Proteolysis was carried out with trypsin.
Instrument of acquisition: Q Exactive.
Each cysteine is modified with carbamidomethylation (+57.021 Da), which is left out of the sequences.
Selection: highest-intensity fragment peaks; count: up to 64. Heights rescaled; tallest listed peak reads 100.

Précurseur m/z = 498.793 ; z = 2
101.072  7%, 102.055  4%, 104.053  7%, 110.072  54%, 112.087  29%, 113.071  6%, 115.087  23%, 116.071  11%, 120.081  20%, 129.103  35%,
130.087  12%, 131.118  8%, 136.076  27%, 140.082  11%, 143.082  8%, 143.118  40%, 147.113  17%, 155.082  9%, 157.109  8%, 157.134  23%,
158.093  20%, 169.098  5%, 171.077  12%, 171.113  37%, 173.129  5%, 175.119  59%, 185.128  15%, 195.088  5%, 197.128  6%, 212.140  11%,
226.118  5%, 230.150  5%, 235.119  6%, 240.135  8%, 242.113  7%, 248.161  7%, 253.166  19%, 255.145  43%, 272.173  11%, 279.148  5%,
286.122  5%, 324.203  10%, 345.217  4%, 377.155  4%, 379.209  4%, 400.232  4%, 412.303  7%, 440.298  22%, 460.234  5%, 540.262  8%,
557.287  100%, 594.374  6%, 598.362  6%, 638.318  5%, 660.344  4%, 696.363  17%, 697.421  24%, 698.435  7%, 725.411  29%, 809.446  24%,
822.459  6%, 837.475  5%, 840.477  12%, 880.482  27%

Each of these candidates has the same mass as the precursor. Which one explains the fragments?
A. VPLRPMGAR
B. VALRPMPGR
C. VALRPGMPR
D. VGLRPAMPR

Selected: C, VALRPGMPR. Matched b and y fragment ions: 3 for A, 7 for B, 10 for C and 6 for D.

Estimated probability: 99%
Fragment assignments: Imm-M = 104.05; Imm-R-17 = 112.09; a2 = 143.12; int. PG = 155.08; y1-18 = 157.11; int. AL-28 = 157.13; y1-17 = 158.09; b2 = 171.11; y1 = 175.12; int. AL = 185.13; b4-17(2+) = 212.14; y2-17 = 255.15; y2 = 272.17; y5(2+) = 279.15; int. PGM = 286.12; a4 = 412.30; b4 = 440.30; y4 = 460.23; y5-17 = 540.26; y5 = 557.29; b6 = 594.37; y6-17 = 696.36; a7 = 697.42; b7 = 725.41; y7-17 = 809.45; b8 = 822.46; y8-17 = 880.48